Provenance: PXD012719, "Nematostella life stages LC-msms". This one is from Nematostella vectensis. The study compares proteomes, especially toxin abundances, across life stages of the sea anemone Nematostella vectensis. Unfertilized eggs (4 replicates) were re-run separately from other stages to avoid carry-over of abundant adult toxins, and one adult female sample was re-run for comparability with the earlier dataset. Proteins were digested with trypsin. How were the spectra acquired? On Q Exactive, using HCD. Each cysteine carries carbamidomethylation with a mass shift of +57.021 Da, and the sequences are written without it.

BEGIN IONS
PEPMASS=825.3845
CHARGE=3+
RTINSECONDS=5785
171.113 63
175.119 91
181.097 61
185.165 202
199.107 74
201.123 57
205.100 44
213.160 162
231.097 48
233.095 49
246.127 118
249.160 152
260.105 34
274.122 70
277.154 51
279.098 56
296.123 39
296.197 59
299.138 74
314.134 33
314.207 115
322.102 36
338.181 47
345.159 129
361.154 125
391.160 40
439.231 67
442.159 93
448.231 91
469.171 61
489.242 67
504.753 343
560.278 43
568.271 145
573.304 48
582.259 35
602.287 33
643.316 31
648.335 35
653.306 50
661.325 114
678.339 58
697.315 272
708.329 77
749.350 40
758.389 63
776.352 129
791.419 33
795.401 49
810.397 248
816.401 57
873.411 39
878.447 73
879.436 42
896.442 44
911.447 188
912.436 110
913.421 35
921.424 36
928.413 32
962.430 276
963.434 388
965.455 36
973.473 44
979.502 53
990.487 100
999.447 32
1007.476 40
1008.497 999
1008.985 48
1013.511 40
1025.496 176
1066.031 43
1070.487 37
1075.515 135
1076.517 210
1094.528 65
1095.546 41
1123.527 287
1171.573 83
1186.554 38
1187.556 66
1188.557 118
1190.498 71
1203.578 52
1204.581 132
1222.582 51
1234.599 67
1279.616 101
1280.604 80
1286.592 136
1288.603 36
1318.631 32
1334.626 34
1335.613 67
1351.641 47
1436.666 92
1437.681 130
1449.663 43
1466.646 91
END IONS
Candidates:
- YLKNEFTEYYDPTLEETYR | high, 99%
Chemical formula: C114H160N24O38
Error: -0.3 ppm
Explained intensity: 46%
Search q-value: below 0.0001
Organism: Nematostella vectensis
Observed mass: 2473.132 Da
Fragment assignments:
1008.50 → y(8)
504.75 → y(8)++
1123.53 → y(9)
697.32 → y(5)
810.40 → y(6)
911.45 → y(7)
1025.50 → b(8)
249.16 → a(2)
568.27 → y(4)
1286.59 → y(10)
1188.56 → b(9)
990.49 → y(8)-H2O
442.16 → YYD internal
175.12 → y(1)
1466.65 → b(11)
199.11 → PT internal
878.45 → b(7)-H2O
439.23 → y(3)
171.11 → PT-CO internal
181.10 → PT-H2O internal
279.10 → YD internal
277.15 → b(2)
795.40 → b(6)
231.10 → TE internal
338.18 → y(2)
896.44 → b(7)
1449.66 → y(11)
879.44 → b(7)-NH3
1007.48 → b(8)-H2O
391.16 → NEF internal
296.12 → DPT-H2O internal
648.34 → b(5)
314.13 → DPT internal